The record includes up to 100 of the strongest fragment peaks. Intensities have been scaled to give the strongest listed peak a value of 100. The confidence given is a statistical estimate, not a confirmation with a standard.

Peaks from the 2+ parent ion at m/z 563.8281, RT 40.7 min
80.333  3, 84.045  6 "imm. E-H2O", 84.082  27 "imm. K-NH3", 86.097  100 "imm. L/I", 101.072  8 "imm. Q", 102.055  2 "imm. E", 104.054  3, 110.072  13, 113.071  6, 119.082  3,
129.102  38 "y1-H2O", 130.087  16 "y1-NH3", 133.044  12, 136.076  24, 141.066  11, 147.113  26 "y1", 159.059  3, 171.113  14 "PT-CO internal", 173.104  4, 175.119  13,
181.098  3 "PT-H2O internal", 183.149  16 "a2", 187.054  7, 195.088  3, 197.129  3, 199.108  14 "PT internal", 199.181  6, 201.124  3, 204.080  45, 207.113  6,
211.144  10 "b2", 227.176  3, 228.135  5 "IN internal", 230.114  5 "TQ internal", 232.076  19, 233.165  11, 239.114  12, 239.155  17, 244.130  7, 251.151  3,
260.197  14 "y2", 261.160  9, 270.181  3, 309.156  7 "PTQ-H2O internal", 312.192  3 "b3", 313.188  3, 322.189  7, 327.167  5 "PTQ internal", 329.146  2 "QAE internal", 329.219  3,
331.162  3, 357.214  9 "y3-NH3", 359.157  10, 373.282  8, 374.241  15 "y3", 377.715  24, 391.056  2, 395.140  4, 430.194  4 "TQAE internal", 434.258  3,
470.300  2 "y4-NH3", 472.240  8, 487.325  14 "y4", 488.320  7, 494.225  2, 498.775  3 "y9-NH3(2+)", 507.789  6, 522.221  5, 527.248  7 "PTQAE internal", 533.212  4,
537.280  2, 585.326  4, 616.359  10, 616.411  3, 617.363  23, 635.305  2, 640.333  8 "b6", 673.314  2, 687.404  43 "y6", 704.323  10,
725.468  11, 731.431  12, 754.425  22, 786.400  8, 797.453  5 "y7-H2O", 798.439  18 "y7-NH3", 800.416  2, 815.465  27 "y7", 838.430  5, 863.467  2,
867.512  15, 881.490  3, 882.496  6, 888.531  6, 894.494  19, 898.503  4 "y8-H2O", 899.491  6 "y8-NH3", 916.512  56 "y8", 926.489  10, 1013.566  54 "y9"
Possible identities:
1. LPTQAEINLK: 99%
Modifications: none; Formula: C50H87N13O16; Monoisotopic mass: 1125.6394 Da; Explained intensity: 53%; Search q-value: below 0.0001; Observed mass: 1125.642 Da
Apparently also in the isolation window: C[+57.0215]AYDSGVLIK (2+, m/z 563.29): 232.076 is b2; 373.282 is y3; 395.140 is b3; 731.431 is y7; 894.494 is y8

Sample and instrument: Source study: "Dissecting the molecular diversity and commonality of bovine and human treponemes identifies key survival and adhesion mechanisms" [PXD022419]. Recorded for this sample: organism: Treponema phagedenis; material: cell pellet. The proteins underwent trypsin digestion. The measurements were made on Q Exactive.